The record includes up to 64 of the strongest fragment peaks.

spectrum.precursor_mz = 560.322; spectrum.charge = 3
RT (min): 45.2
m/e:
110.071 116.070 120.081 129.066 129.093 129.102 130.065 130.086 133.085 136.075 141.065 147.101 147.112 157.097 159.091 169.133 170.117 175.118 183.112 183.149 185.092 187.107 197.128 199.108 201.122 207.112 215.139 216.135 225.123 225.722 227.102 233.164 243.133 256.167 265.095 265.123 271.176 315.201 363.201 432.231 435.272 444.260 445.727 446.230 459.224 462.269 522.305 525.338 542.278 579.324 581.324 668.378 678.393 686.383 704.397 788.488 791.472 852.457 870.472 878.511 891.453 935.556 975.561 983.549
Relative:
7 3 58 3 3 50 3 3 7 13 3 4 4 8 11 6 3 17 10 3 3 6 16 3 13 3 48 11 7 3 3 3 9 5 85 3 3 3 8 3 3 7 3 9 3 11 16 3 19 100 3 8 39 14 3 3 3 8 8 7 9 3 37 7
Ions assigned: y1 175.118; y3 435.272; y4 522.305; y5 579.324; y6 678.393; y7 791.472; y8 878.511; y9 975.561; b2 243.133; b6 704.397; y2-NH3 271.176; b2-H2O 225.123; b4-H2O 459.224; b6-H2O 686.383; b8-H2O 870.472; b9-H2O 983.549; a2 215.139; internal VG-CO 129.102; internal VG 157.097; internal VP-CO 169.133; internal SL-H2O 183.112; internal PS 185.092; internal VP 197.128; internal SL 201.122; internal SK 216.135; internal SKV 315.201; internal FSK 363.201; internal FSKV 462.269; immonium F 120.081
Putative peptide: ELFSKVPSLVGSFIR, probability 0.99
Formula: C79H127N19O21 | Backbone bonds with an ion: 9 of 14 | Source protein: Glutathione S-transferase omega-1 (GSTO1, P78417) | Location: 118-132 | Organism: Homo sapiens

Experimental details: organism=Homo sapiens. Conditions of this sample: material: urine; clinical group: healthy; extract: protein fraction (ultrafiltration retentate, digested); fraction: fraction 6; method: LC-MS/MS, Q Exactive. Fragmentation was carried out by HCD.